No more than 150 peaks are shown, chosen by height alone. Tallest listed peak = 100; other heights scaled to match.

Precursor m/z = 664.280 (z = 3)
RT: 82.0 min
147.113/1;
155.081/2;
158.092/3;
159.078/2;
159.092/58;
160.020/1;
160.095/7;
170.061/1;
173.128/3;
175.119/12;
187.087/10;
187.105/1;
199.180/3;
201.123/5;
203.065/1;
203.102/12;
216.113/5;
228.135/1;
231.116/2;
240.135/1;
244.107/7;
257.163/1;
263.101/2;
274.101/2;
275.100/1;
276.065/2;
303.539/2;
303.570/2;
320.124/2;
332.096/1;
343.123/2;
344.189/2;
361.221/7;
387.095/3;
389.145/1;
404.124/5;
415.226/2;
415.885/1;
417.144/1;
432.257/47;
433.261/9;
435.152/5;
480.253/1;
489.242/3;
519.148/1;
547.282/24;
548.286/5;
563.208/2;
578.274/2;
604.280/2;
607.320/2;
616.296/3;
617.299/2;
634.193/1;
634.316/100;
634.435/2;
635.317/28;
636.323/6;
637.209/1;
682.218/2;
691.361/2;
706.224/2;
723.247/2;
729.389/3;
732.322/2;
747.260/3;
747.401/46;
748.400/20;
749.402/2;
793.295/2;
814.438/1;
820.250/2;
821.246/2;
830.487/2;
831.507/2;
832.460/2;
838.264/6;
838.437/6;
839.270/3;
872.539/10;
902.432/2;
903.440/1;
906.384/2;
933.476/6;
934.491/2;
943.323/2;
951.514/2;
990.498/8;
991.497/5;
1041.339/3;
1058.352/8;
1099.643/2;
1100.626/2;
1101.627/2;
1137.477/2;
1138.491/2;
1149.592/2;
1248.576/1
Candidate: N[Deamidated]GFDQC[Carbamidomethyl]DYGWLSDASVR, probability 0.98
Mods: deamidation on N1 and carbamidomethylation on C6
Chemical formula: C85H119N23O31S
Calculated monoisotopic mass: 1989.8163 Da
Explained intensity: 80%
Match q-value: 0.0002
Neutral mass: 1989.818 Da
Order taken from the database: N1-F3, S15-V16
Labelled peaks: 158.092 y1-17, 159.078 internal-AS, 159.092 imm W, 160.095 imm W M+1, 173.128 internal-LS-28, 175.119 y1, 201.123 internal-LS, 203.065 internal-SD, 216.113 internal-GW-28, 244.107 internal-GW, 257.163 y2-17, 263.101 internal-FD, 274.101 internal-SDA, 276.065 internal-C[Carbamidomethyl]D, 320.124 b3, 344.189 y3-17, 361.221 y3, 404.124 internal-DQC[Carbamidomethyl], 415.226 y4-17, 417.144 b4-18, 432.257 y4, 433.261 y4 M+1, 435.152 b4, 519.148 internal-DQC[Carbamidomethyl]D, 547.282 y5, 548.286 y5 M+1, 563.208 b5, 616.296 y6-18, 617.299 y6-18 M+1, 634.316 y6, 635.317 y6 M+1, 636.323 y6 M+2, 706.224 b6-17, 723.247 b6, 729.389 y7-18, 747.401 y7, 748.400 y7 M+1, 749.402 y7 M+2, 820.250 b7-18, 821.246 b7-18 M+1, 838.264 b7, 839.270 b7 M+1, 933.476 y8, 990.498 y9, 991.497 y9 M+1, 1041.339 b9-17, 1058.352 b9

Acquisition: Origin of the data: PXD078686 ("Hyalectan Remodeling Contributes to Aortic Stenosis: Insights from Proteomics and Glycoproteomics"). Source species: Homo sapiens. The digest was prepared with trypsin. Note that the data were acquired on Q Exactive HF with HCD fragmentation.